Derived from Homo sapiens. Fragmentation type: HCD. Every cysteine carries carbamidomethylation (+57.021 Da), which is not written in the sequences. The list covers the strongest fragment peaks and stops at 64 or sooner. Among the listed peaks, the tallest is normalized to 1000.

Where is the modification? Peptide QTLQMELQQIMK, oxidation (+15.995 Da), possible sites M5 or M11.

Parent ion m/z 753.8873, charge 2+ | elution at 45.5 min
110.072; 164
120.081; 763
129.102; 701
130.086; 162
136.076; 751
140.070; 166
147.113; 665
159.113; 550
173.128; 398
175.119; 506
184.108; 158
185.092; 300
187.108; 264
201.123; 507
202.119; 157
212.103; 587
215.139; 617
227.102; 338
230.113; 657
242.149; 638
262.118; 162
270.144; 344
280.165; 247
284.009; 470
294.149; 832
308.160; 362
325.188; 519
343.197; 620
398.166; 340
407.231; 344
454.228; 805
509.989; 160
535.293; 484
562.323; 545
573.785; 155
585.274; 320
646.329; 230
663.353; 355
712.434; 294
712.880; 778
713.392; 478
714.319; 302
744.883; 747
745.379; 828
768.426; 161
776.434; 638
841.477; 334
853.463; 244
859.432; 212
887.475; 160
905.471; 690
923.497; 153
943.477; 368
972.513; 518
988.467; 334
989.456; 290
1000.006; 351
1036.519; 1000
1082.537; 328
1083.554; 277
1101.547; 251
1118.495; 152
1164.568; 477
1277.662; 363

The assignment to M11 agrees with y2 at 294.149, y6 at 776.434 and y7 at 905.471, while the assignment to M5 does not. The site of modification is M11; the peptide is QTLQMELQQIM[+15.9949]K.

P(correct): 0.99
Identified fragments: 129.102 [y1-H2O] | 130.086 [y1-NH3] | 147.113 [y1] | 202.119 [a2] | 212.103 [b2-H2O] | 215.139 [TL internal] | 230.113 [b2] | 242.149 [LQ internal] | 294.149 [y2] | 325.188 [b3-H2O] | 343.197 [b3] | 407.231 [y3] | 454.228 [b4-NH3] | 535.293 [y4] | 573.785 [y9-H2O^2+] | 585.274 [b5-NH3] | 646.329 [y5-NH3] | 663.353 [y5] | 712.434 [y6-CH4SO] | 714.319 [b6-NH3] | 744.883 [parent-H2O^2+] | 745.379 [parent-NH3^2+] | 776.434 [y6] | 841.477 [y7-CH4SO] | 887.475 [y7-H2O] | 905.471 [y7] | 972.513 [y8-CH4SO] | 1036.519 [y8] | 1082.537 [b9-H2O] | 1164.568 [y9] | 1277.662 [y10]